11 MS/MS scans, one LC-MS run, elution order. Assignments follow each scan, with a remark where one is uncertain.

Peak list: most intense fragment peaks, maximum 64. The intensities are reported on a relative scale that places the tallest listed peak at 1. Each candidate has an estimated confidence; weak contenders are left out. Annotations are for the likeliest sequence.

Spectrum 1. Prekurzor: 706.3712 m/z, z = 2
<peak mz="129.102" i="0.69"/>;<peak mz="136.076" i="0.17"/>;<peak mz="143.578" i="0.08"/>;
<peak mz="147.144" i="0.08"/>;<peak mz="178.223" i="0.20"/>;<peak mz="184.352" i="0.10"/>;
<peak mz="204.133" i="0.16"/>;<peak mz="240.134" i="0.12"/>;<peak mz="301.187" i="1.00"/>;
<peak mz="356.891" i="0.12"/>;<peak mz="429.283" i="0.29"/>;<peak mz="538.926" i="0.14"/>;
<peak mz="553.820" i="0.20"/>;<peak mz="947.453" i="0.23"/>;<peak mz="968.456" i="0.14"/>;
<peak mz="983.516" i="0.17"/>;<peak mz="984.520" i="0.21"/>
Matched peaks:
  204.133 y2 +GK
  301.187 y3 +P
  429.283 y4 +K
  983.516 y9
  129.102 y1-H2O
  984.520 y9 13C
Peptide candidates:
- SIDIAHTNMKPGK (probable, 90%)
Chemical formula: C60H102N18O19S
Calculated mass: 1410.7289 Da
Precursor error: -0.8 ppm
Taxon: Homo sapiens
Precursor neutral mass: 1410.728 Da

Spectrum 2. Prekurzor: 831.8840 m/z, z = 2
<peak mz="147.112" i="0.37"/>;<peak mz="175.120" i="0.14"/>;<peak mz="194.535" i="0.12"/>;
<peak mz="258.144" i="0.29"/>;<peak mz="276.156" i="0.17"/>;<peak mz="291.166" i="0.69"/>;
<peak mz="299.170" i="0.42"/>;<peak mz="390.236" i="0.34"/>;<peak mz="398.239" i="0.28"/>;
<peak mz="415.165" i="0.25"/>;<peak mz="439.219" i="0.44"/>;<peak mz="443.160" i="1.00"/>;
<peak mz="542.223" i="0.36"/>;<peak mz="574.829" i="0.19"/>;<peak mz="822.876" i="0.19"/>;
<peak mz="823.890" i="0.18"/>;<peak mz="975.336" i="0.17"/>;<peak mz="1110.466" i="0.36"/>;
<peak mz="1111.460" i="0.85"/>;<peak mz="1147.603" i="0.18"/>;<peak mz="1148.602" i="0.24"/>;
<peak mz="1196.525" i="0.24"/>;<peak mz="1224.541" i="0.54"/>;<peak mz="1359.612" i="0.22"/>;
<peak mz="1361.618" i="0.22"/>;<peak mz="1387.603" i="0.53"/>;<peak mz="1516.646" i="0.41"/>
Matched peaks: nothing assigned
Peptide candidates: no confident match
Precursor neutral mass: 1661.753 Da

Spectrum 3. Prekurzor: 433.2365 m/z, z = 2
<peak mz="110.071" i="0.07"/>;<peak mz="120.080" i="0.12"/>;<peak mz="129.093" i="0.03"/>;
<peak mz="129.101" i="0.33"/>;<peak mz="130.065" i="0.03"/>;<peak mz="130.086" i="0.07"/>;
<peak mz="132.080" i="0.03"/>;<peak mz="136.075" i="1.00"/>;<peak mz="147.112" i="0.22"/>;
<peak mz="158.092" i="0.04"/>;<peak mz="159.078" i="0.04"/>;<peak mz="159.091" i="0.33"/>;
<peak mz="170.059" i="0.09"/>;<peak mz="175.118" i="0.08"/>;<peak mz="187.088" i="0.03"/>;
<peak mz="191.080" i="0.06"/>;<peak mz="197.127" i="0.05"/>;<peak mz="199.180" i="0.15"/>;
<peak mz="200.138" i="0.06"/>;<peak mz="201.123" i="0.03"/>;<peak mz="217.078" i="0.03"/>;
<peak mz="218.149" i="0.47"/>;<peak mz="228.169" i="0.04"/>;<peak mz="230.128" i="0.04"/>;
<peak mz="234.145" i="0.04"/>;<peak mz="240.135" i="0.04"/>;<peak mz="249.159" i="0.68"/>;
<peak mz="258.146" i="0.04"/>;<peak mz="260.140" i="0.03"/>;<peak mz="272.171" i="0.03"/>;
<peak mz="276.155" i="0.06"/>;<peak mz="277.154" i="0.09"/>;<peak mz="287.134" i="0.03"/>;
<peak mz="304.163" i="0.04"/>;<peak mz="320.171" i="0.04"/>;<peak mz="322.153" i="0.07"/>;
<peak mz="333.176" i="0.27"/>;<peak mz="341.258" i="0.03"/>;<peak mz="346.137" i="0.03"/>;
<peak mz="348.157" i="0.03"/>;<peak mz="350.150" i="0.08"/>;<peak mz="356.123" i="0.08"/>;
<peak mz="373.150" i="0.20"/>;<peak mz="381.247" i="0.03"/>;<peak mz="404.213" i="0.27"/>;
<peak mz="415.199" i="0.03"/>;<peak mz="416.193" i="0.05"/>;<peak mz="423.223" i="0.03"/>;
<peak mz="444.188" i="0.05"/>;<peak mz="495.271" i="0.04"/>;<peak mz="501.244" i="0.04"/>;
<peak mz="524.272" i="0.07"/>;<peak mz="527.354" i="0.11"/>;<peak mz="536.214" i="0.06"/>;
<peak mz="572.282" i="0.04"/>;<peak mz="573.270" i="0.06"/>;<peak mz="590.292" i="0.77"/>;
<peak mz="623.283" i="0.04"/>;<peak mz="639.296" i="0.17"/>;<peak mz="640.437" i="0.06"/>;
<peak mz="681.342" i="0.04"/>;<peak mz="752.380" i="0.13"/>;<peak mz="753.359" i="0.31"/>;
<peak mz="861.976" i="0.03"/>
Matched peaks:
  147.112 y1 +K
  276.155 y2 +E
  423.223 y3 +F
  524.272 y4 +T
  639.296 y5 +D
  752.380 y6 +L
  129.101 y1-H2O
  130.086 y1-NH3
  258.146 y2-H2O
  199.180 a2
  120.080 Imm-F
Peptide candidates:
- ILDTFEK (probable, 90%)
Chemical formula: C40H64N8O13
Calculated mass: 864.4593 Da
Precursor error: -1.0 ppm
Taxon: Homo sapiens
Precursor neutral mass: 864.458 Da
Probably co-isolated: LYWADAK, charge 2, m/z 433.72; its peaks: y2 218.149, b2 277.154, y3 333.176, y4 404.213, y5 590.292, y6 753.359

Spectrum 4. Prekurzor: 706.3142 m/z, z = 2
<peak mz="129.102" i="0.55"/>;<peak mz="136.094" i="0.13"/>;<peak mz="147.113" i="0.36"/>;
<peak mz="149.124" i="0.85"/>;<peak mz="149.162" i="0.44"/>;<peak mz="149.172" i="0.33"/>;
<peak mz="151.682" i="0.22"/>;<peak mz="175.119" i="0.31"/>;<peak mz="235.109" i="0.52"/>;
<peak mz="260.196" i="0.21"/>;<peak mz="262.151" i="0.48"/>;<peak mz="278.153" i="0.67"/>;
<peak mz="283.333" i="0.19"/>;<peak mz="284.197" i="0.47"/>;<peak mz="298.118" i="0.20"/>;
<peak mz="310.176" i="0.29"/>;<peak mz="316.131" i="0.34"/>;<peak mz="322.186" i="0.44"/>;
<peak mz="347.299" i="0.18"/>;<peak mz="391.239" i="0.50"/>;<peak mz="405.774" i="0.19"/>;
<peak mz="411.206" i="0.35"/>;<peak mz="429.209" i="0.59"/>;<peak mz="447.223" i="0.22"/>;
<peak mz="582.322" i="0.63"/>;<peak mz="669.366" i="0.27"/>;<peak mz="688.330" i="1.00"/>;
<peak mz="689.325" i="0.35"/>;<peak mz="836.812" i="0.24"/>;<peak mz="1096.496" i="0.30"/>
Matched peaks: nothing assigned
Peptide candidates: no peptide assigned
Precursor neutral mass: 1410.614 Da

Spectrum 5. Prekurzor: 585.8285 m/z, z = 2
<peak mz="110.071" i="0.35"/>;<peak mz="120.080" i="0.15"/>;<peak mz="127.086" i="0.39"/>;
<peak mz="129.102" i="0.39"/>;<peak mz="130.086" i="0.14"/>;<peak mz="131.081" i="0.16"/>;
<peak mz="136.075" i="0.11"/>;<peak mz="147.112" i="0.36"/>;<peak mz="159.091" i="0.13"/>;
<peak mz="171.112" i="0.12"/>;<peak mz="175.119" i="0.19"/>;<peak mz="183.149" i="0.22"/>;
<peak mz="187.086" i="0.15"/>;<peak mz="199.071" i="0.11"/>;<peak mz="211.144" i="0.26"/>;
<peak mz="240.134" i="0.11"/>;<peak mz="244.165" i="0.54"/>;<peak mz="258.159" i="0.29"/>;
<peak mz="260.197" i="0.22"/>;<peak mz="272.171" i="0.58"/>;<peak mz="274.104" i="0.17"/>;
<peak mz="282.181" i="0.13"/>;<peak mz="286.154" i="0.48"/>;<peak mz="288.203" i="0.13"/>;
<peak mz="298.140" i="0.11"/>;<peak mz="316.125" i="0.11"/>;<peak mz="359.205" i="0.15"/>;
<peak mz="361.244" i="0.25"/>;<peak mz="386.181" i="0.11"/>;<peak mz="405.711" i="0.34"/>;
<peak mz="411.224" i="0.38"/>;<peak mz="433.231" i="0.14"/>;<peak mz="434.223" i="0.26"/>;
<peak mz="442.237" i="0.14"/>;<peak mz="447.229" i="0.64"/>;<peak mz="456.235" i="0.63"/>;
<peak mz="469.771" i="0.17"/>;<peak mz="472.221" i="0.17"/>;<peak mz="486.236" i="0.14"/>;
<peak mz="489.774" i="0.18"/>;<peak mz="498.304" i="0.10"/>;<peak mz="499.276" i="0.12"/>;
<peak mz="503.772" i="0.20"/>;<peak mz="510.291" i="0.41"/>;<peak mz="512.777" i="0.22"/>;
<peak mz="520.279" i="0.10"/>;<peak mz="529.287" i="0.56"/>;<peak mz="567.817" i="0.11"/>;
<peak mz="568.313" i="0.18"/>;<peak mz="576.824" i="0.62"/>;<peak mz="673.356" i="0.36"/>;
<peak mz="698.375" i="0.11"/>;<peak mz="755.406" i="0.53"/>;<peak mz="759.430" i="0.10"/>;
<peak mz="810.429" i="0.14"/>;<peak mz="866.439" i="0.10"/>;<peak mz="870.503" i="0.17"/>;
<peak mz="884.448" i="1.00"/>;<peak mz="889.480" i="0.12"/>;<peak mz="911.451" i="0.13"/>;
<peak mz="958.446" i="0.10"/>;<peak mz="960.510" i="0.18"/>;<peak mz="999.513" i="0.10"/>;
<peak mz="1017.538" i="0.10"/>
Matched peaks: nothing assigned
Peptide candidates: no peptide assigned
Precursor neutral mass: 1169.642 Da

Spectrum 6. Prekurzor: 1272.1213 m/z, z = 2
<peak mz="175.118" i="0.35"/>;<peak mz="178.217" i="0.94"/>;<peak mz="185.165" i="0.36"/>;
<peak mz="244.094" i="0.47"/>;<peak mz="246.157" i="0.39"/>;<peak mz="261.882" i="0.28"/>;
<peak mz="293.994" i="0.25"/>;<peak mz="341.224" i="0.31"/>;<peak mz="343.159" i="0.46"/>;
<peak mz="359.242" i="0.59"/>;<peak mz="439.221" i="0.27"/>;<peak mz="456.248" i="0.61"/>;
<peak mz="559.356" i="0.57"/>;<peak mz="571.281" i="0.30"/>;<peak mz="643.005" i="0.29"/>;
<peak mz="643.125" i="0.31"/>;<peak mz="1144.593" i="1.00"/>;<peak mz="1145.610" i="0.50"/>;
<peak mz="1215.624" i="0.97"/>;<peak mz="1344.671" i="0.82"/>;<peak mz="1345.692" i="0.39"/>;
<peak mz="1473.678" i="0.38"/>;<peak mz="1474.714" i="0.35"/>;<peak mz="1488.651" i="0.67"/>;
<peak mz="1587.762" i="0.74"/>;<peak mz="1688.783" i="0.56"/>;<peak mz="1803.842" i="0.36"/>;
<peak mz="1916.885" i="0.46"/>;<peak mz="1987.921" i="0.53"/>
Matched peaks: nothing assigned
Peptide candidates: unidentified
Precursor neutral mass: 2542.228 Da

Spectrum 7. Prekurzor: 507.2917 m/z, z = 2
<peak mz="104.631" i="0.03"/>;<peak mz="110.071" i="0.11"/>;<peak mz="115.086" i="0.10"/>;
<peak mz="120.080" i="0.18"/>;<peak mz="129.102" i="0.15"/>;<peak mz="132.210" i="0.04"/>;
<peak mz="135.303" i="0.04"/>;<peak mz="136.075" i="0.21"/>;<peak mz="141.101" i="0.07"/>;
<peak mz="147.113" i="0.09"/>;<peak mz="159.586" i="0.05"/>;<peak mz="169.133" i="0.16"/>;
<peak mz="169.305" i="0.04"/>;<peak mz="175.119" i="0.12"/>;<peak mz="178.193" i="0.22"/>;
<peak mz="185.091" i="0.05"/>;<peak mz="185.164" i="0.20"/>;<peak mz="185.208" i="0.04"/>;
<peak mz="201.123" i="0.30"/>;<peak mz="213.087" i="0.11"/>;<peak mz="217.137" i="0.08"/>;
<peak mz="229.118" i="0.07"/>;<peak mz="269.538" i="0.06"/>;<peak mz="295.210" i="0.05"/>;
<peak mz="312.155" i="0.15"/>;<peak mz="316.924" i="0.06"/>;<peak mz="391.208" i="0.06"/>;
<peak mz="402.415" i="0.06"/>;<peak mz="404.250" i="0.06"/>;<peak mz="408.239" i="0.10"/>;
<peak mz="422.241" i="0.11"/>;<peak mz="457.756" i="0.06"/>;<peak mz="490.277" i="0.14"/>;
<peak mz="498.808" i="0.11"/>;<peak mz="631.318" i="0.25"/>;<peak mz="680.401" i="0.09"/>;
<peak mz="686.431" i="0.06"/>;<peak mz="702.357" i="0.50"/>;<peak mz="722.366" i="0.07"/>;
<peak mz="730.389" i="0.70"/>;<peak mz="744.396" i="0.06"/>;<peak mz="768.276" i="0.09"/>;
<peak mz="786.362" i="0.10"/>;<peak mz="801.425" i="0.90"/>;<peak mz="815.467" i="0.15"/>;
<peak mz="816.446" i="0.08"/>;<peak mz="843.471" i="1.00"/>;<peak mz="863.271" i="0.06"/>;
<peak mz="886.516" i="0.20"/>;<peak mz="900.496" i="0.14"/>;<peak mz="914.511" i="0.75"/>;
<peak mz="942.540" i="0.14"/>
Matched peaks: nothing assigned
Peptide candidates: no peptide assigned
Precursor neutral mass: 1012.569 Da

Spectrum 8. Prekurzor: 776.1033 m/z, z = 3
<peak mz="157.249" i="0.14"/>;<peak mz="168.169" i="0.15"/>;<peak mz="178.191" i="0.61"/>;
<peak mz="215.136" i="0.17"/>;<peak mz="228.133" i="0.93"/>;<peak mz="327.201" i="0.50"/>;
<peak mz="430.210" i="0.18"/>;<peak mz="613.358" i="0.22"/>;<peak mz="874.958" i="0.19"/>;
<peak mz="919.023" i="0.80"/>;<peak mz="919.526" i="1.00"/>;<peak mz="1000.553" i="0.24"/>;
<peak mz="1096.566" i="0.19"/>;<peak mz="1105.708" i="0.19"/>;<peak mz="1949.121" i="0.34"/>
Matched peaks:
  919.023 y18^2
  1000.553 y19^2 +Y
  228.133 b2 +VQ
  327.201 b3 +V
  919.526 y18^2 13C
Peptide candidates:
- VQVYPPVGAASTPTKLQESLLK (possible, 60%)
Precursor neutral mass: 2325.288 Da

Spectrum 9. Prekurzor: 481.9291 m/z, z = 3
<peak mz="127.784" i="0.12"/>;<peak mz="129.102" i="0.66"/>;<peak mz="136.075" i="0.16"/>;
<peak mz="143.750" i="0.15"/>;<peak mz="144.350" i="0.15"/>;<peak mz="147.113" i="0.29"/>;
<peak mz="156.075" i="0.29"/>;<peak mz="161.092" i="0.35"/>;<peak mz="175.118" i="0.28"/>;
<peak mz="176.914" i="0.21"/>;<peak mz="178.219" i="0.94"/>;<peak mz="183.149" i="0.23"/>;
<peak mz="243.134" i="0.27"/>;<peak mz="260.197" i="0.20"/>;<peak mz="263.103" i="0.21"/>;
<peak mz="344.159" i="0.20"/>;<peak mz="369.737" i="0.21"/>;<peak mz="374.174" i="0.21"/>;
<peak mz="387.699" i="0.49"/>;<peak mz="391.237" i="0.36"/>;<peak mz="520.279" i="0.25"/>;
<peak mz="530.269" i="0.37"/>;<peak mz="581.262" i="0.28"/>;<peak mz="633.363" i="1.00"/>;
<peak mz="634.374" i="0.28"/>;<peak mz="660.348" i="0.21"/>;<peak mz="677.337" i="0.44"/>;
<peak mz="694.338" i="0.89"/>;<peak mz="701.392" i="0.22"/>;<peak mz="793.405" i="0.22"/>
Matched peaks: nothing assigned
Peptide candidates: no peptide assigned
Precursor neutral mass: 1442.765 Da

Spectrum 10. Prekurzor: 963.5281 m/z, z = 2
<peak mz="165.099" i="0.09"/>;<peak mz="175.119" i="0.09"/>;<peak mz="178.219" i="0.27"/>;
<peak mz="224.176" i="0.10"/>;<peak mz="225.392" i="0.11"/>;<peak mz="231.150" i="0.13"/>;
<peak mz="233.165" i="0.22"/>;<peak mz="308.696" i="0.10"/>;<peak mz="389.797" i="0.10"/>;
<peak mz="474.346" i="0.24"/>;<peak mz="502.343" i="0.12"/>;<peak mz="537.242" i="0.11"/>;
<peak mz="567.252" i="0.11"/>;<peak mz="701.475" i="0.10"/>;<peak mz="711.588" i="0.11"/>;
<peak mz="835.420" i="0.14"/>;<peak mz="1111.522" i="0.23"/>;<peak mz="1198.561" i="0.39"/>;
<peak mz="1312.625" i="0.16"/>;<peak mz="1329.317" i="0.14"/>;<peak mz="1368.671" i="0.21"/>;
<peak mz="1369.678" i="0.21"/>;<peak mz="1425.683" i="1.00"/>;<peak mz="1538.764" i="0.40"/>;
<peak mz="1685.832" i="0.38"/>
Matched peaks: nothing assigned
Peptide candidates: unidentified
Precursor neutral mass: 1925.042 Da
Some peaks fit a peptide that may have been co-isolated: KLFIGGLSFETTEESLR, charge 2, m/z 964.01; its peaks: y1 175.119, y7 835.420, y9 1111.522, y10 1198.561, y12 1368.671, y13 1425.683, y14 1538.764, y15 1685.832

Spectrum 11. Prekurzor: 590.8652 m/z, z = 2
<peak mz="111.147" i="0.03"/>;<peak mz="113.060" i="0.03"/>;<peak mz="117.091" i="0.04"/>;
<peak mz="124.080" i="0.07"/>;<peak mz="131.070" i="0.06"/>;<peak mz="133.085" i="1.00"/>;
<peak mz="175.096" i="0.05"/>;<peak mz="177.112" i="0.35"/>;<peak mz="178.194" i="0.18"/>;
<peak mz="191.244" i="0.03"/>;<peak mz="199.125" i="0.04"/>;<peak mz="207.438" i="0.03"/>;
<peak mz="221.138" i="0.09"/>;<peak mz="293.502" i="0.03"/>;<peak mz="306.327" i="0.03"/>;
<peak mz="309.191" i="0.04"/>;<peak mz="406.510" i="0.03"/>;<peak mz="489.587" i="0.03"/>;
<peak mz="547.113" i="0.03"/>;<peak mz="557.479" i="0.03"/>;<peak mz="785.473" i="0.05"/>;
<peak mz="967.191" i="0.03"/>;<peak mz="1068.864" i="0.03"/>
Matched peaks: nothing assigned
Peptide candidates: none found
Precursor neutral mass: 1179.716 Da

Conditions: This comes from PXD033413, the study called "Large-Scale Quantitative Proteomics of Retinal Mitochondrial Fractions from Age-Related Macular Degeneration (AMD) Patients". The sample was sourced from Homo sapiens. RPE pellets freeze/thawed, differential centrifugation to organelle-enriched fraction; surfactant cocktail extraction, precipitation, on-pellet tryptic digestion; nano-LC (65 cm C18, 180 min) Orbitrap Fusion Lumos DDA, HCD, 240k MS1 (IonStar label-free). Conditions of this sample: material: retinal pigment epithelium, organelle-enriched fraction; clinical group: early AMD (Minnesota Grading System stage 2). The protease here was trypsin. Instrument for these spectra: Orbitrap Fusion Lumos.